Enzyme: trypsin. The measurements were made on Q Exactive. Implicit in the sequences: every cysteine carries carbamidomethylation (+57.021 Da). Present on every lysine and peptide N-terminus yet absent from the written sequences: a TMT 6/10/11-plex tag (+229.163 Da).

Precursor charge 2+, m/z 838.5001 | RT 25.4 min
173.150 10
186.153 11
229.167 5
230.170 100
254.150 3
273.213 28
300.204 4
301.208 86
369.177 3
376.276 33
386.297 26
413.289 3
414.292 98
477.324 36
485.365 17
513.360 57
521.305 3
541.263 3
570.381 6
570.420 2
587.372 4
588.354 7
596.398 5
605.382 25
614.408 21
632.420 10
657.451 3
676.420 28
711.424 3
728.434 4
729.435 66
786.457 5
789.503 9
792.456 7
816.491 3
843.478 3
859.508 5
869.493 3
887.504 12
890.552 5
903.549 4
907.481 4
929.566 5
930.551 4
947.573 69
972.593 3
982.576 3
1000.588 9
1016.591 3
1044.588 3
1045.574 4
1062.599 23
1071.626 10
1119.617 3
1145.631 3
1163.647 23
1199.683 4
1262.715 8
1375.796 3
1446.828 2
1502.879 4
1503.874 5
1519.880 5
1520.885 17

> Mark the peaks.
m/z 376.276: y1+
m/z 477.324: y2+
m/z 605.382: y3+
m/z 676.420: y4+
m/z 789.503: y5+
m/z 890.552: y6+
m/z 947.573: y7+
m/z 1062.599: y8+
m/z 1163.647: y9+
m/z 1262.715: y10+
m/z 1375.796: y11+
m/z 301.208: b1+
m/z 414.292: b2+
m/z 513.360: b3+
m/z 614.408: b4+
m/z 729.435: b5+
m/z 786.457: b6+
m/z 887.504: b7+
m/z 1000.588: b8+
m/z 1071.626: b9+
m/z 1199.683: b10+
m/z 587.372: y3-H2O+
m/z 588.354: y3-NH3+
m/z 929.566: y7-H2O+
m/z 930.551: y7-NH3+
m/z 1044.588: y8-H2O+
m/z 1045.574: y8-NH3+
m/z 1145.631: y9-H2O+
m/z 596.398: b4-H2O+
m/z 711.424: b5-H2O+
m/z 869.493: b7-H2O+
m/z 982.576: b8-H2O+
m/z 273.213: a1+
m/z 386.297: a2+
m/z 485.365: a3+
m/z 859.508: a7+
m/z 972.593: a8+
m/z 230.170: cleaved tag

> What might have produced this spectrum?
#1 ALVTN[+0.9840]GTLAQTK	0.99

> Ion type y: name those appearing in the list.
y1, y2, y3, y4, y5, y6, y7, y8, y9, y10 and y11.

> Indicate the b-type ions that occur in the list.
b1, b2, b3, b4, b5, b6, b7, b8, b9 and b10.

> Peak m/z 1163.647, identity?
Ion: y9+. m/z: 1163.647. Corresponds to the last 9 residues (TNGTLAQTK), charge 1+.

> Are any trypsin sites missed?
Missed cleavages: none.